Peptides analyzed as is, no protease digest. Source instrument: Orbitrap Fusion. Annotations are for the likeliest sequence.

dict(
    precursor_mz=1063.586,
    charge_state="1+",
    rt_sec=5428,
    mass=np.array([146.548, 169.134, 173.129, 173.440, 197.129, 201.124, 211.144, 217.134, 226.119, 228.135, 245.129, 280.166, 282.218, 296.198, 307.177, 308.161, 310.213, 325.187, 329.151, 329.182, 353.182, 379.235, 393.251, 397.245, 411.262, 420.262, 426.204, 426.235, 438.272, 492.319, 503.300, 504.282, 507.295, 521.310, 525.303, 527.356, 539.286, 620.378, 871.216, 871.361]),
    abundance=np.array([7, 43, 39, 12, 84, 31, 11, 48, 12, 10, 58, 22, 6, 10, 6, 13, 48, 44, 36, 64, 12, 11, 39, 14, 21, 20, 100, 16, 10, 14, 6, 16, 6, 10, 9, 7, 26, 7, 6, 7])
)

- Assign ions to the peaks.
  a2: 173.13
b2: 201.12
int. PVL: 310.21
int. VQP: 325.19
y2: 329.15
b3: 329.18
y3: 426.20
b4: 426.24
int. QPVL: 438.27
b5-H2O: 507.30
b5: 525.30
y4: 539.29
b6-H2O: 620.38

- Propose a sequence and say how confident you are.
  TVQPVLPFY
Estimated confidence: very high

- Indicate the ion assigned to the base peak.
  m/z 426.204 corresponds to y3, i.e. the last 3 residues (PFY), charge 1+.

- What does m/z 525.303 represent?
  The peak at m/z 525.303 comes from b5, that is, the first 5 residues (TVQPV), charge 1+.